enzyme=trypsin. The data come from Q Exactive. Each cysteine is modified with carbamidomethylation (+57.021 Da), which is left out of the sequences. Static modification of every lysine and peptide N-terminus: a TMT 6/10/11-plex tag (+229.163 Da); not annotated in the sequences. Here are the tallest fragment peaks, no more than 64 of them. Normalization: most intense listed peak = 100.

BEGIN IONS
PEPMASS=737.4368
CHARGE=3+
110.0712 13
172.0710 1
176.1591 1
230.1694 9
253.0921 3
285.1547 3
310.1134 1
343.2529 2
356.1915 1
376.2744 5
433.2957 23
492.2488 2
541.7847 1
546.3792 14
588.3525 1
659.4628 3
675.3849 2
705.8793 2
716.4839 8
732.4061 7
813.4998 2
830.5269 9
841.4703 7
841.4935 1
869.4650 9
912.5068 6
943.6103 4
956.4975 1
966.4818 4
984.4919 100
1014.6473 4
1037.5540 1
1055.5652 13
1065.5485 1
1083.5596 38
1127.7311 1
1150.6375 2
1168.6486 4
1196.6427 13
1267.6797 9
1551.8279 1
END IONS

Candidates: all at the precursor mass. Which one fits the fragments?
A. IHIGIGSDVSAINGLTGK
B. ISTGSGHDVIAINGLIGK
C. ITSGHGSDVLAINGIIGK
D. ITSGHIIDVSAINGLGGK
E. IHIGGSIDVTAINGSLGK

Option: B; peptide: ISTGSGHDVIAINGLIGK. For the b and y ions, the match counts are 3 for A, 19 for B, 17 for C, 4 for D and 4 for E.

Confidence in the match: 0.99
Ion assignments: immonium H at 110.0712, internal NG at 172.0710, intact tag at 230.1694, internal HD at 253.0921, internal ING at 285.1547, internal GHD at 310.1134, b1 at 343.2529, internal AING at 356.1915, y1 at 376.2744, y2 at 433.2957, y3 at 546.3792, b4 at 588.3525, y4 at 659.4628, b5 at 675.3849, y5 at 716.4839, b6 at 732.4061, y6-NH3 at 813.4998, y6 at 830.5269, a7 at 841.4703, b7 at 869.4650, y7 at 943.6103, a8 at 956.4975, b8-H2O at 966.4818, b8 at 984.4919, y8 at 1014.6473, a9 at 1055.5652, b9-H2O at 1065.5485, b9 at 1083.5596, y9 at 1127.7311, a10 at 1168.6486, b10 at 1196.6427, b11 at 1267.6797, b14 at 1551.8279